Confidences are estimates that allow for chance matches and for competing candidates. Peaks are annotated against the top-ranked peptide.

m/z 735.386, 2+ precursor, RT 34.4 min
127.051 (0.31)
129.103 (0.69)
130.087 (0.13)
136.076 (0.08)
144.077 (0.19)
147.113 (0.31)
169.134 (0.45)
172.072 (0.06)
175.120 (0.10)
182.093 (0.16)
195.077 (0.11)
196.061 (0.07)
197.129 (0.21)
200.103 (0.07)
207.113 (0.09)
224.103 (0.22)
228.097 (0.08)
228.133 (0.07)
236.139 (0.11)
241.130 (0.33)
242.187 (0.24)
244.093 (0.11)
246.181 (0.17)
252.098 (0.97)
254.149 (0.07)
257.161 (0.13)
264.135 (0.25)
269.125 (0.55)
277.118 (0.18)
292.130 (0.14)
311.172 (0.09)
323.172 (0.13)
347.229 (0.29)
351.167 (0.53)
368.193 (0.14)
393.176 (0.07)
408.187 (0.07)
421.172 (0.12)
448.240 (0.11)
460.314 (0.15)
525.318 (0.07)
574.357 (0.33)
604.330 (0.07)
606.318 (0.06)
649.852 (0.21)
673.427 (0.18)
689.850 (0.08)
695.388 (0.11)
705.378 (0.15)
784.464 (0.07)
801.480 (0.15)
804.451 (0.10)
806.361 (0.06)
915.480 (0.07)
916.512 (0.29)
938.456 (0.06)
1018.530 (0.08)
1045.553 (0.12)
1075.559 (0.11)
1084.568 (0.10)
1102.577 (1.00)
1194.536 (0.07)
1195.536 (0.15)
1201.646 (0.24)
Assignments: y1 +K = 147.113 | y2 +V = 246.181 | y3 +T = 347.229 | y4 +L = 460.314 | y5 +N = 574.357 | y6 +V = 673.427 | y7 +Q = 801.480 | y8 +D = 916.512 | y9 +E = 1045.553 | y10 +G = 1102.577 | y11 +V = 1201.646 | y12(2+) +P = 649.852 | b1 +[Carbamidomethyl]-N = 172.072 | b2 +P = 269.125 | b3 +V = 368.193 | y1-18 = 129.103 | y1-17 = 130.087 | y7-17 = 784.464 | y10-18 = 1084.568 | b2-17 = 252.098 | b3-17 = 351.167 | b4-17 = 408.187 | a1 = 144.077 | a2 = 241.130 | int(PV-28) = 169.134 | int(PV) = 197.129 | int(QV) = 228.133 | int(DQ) = 244.093 | int(PVG) = 254.149
Leading candidate: [Carbamidomethyl]-NPVGEDQVNLTVK, probability 70%
Neutral mass: 1468.757 Da

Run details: The sample was obtained from Sus scrofa domesticus. Recorded for this sample: material: decellularized heart extracellular matrix hydrogel. Proteins were cut into peptides with trypsin. Spectra were recorded on Q Exactive HF using HCD fragmentation.